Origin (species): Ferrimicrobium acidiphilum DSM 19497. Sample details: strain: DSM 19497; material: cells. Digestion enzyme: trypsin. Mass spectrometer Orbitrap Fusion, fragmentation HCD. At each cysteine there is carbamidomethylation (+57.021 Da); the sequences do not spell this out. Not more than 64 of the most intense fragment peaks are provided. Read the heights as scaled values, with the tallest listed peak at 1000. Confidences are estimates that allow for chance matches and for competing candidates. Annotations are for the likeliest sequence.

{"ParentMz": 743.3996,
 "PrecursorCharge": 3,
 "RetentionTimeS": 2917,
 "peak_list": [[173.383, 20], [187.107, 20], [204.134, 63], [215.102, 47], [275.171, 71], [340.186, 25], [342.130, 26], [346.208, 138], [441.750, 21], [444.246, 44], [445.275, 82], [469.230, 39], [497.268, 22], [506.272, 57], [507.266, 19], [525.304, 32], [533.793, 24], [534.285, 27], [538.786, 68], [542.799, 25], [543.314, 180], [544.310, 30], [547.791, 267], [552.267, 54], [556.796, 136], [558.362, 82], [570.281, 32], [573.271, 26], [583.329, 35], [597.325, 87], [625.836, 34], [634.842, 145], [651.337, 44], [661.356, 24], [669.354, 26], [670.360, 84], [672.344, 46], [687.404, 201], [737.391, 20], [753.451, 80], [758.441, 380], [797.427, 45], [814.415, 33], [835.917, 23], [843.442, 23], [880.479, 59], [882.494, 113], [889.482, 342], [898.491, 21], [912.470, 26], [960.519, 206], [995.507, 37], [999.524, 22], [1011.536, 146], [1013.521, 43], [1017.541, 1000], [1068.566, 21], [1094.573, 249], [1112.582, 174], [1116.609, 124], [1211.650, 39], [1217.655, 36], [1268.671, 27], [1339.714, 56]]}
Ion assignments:
204.134,y2 +GK
275.171,y3 +A
346.208,y4 +A
445.275,y5 +V
558.362,y6 +L
687.404,y7 +E
758.441,y8 +A
889.482,y9 +M
960.519,y10 +A
1017.541,y11 +G
1116.609,y12 +V
1217.655,y13 +T
843.442,y17^2+
215.102,b2 +VD
444.246,b4 +TK
543.314,b5 +V
753.451,b7 +PI
882.494,b8 +E
441.750,b8^2+
1011.536,b9 +E
506.272,b9^2+
1112.582,b10 +T
556.796,b10^2+
1211.650,b11 +V
1268.671,b12 +G
634.842,b12^2+
1339.714,b13 +A
670.360,b13^2+
835.917,b16^2+ +MAE
999.524,y11-H2O
525.304,b5-H2O
497.268,b9-H2O^2+
1094.573,b10-H2O
547.791,b10-H2O^2+
597.325,b11-H2O^2+
625.836,b12-H2O^2+
661.356,b13-H2O^2+
187.107,a2
737.391,parent-H2O^3+
340.186,internal PIE
469.230,internal PIEE
570.281,internal PIEET
Shortlist:
#1 VDTKVPIEETVGAMAELVAAGK (confidence 99%)
Modified residues: none
Explained intensity: 87%
Protein: General stress protein 69 (yhdN3, A0A0D8FR33)
Location: 126-147
Species: Ferrimicrobium acidiphilum
Neutral mass: 2227.177 Da
Stretches of unproven order: V1-D2, T3-K4, P6-I7, G21-K22